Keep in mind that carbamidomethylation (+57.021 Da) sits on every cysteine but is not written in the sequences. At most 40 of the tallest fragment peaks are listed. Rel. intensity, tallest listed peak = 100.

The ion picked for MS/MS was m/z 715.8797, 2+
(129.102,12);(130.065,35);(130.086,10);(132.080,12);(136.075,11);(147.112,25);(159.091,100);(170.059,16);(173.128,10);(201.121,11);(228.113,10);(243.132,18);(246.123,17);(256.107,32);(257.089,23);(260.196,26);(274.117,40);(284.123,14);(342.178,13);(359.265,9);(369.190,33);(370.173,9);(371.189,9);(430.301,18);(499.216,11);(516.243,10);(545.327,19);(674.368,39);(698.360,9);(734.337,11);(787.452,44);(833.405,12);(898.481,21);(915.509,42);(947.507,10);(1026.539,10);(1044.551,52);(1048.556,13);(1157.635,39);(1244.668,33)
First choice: WSLEQLEDAVIK
Conf.: 0.99
Also possible: nothing close
Mods: none; Calculated monoisotopic mass: 1429.7453 Da; Explained intensity: 76%; Neutral mass: 1429.745 Da
Peak identities: y1-H2O 129.10, y1-NH3 130.09, y1 147.11, imm W 159.09, int(SL-CO) 173.13, int(SL) 201.12, int(LE) 243.13, a2 246.12, b2-H2O 256.11, y2 260.20, b2 274.12, y3 359.27, b3-H2O 369.19, int(LEQ) 371.19, y4 430.30, b4 516.24, y5 545.33, y6 674.37, y7 787.45, y8-NH3 898.48, y8 915.51, y9-H2O 1026.54, y9 1044.55, y10 1157.64, y11 1244.67

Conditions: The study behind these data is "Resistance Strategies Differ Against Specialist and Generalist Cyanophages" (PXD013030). Digestion of the proteins employed trypsin. Mass spectrometer: Q Exactive. Fragmentation method: HCD.